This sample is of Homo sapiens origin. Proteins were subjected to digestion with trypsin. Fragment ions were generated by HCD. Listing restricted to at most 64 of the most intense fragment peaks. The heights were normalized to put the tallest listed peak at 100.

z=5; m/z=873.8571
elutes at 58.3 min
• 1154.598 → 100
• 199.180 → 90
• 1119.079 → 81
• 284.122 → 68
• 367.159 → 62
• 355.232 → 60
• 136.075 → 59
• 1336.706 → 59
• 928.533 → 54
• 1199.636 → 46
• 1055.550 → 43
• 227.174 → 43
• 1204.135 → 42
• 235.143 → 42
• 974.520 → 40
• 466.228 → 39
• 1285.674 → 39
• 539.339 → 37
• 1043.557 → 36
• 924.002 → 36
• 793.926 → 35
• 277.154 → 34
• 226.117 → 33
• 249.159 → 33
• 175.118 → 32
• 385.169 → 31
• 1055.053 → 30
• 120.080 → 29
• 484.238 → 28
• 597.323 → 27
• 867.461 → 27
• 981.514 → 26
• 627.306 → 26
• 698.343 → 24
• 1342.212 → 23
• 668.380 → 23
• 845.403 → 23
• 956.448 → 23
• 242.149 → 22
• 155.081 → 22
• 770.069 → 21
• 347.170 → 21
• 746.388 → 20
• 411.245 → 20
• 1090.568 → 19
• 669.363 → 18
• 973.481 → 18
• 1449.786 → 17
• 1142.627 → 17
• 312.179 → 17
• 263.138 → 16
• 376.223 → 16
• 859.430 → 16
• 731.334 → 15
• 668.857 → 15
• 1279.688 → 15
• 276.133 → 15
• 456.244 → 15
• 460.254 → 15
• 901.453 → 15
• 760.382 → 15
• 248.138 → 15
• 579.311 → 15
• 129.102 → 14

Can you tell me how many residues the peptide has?
A total of 39 residues.

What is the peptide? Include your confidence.
IIQFASGKEPQPGETVIYVAGAFDLFHIGHVDFLEKVHR (99%)

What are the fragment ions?
120.080 -> imm F, 136.075 -> imm Y, 155.081 -> internal PG, 175.118 -> y1, 199.180 -> a2, 226.117 -> internal PQ, 227.174 -> b2, 235.143 -> internal YV-CO, 242.149 -> internal IQ, 248.138 -> internal QF-CO, 249.159 -> internal IY-CO, 263.138 -> internal YV, 276.133 -> internal QF, 277.154 -> internal IY, 284.122 -> internal PGE, 312.179 -> y2, 347.170 -> internal QFA, 355.232 -> b3, 376.223 -> internal VIY, 385.169 -> internal PGET, 411.245 -> y3, 460.254 -> internal IQFA, 484.238 -> internal PGETV, 539.339 -> y4, 597.323 -> internal PGETVI, 668.380 -> y5, 668.857 -> y11++, 669.363 -> y11++ 13C, 746.388 -> y19+++, 770.069 -> y20+++, 793.926 -> y13++, 867.461 -> y14++, 924.002 -> y15++, 928.533 -> y7, 974.520 -> b9, 981.514 -> y16++, 1043.557 -> y8, 1055.053 -> y17++, 1055.550 -> y17++ 13C, 1090.568 -> y18++, 1119.079 -> y19++, 1142.627 -> y9, 1154.598 -> y20++, 1199.636 -> b11, 1204.135 -> y21++, 1279.688 -> y10, 1285.674 -> y22++, 1336.706 -> y11, 1342.212 -> y23++, 1449.786 -> y12

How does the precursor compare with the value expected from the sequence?
The theoretical value, m/z 873.8622, yields a relative error of -5.8 ppm.

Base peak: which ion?
m/z: 1154.598 | Ion: y20++ | Description: the last 20 residues (AGAFDLFHIGHVDFLEKVHR), charge 2+

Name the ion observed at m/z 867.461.
That peak, m/z 867.461, is y14++: the last 14 residues (FHIGHVDFLEKVHR), charge 2+.